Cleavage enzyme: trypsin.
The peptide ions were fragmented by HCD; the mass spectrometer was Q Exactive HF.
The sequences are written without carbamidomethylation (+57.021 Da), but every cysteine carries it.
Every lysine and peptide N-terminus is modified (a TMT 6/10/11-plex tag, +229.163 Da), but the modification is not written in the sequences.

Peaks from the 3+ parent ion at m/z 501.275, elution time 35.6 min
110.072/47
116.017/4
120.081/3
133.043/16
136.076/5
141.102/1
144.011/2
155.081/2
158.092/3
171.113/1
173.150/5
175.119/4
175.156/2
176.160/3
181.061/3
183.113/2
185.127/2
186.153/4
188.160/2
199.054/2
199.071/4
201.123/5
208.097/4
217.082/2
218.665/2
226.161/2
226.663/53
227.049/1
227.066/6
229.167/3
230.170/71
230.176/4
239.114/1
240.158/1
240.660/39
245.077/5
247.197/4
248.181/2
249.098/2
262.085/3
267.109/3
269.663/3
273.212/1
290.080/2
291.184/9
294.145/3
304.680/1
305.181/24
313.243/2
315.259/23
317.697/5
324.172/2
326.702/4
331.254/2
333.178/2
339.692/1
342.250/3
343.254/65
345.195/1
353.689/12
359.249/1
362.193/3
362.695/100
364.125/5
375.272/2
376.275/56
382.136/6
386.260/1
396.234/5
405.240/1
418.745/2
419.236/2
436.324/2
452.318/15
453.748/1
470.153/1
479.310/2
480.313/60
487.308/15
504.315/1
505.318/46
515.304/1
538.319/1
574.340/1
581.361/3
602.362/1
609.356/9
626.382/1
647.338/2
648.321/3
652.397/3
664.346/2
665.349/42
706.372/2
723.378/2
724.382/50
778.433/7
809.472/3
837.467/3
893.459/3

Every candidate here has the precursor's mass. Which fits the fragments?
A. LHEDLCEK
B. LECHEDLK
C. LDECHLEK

(A)

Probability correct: 99%
Ion assignments: 362.695 -> b4++; 230.170 -> intact tag; 343.254 -> b1+; 480.313 -> b2+; 376.275 -> y1+; 724.382 -> b4+; 110.072 -> Imm-H; 505.318 -> y2+; 665.349 -> y3+; 240.660 -> b2++; 305.181 -> b3++; 315.259 -> a1+; 133.043 -> Imm-C(cam); 487.308 -> y2-H2O+; 452.318 -> a2+; 353.689 -> b4-H2O++; 609.356 -> b3+; 778.433 -> y4+; 227.066 -> int ED-H2O; 382.136 -> int HED; 245.077 -> int ED; 364.125 -> int HED-H2O; 262.085 -> int CE-CO; 893.459 -> y5+; 837.467 -> b5+; 267.109 -> int HE; 581.361 -> a3+; 648.321 -> y3-NH3+; 809.472 -> a5+; 324.172 -> y3-H2O++; 647.338 -> y3-H2O+; 333.178 -> y3++; 706.372 -> b4-H2O+; 419.236 -> b5++; 290.080 -> int CE; 249.098 -> int HE-H2O; 217.082 -> int ED-CO; 239.114 -> int HE-CO; 359.249 -> y1-NH3+